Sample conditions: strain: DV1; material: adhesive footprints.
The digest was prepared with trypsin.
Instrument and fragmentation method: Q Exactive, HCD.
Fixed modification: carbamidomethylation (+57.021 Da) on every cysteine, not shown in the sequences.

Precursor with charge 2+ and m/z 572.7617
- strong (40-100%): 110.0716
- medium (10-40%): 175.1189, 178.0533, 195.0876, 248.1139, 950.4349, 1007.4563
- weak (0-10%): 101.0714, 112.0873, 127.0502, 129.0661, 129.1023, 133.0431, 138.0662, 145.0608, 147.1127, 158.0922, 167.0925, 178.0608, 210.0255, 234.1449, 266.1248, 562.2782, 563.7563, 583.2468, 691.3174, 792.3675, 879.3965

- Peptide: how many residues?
  It has 10 residues.

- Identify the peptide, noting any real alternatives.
  HGASTECNLR (high)

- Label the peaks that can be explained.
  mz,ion
101.0714,GA-CO internal
110.0716,H immonium
112.0873,R-NH3 immonium
129.0661,GA internal
133.0431,C(cam) immonium
158.0922,y_1-NH3
167.0925,a_2
175.1189,y_1
195.0876,b_2
248.1139,b_3-H2O
266.1248,b_3
562.2782,y_4
563.7563,prec-H2O 2+
583.2468,b_6
691.3174,y_5
792.3675,y_6
879.3965,y_7
950.4349,y_8
1007.4563,y_9

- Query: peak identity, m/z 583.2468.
  mz=583.2468; ion=b_6; description=the first 6 residues (HGASTE), charge 1+

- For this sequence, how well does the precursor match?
  Theoretical m/z 572.7618; mass error -0.2 ppm.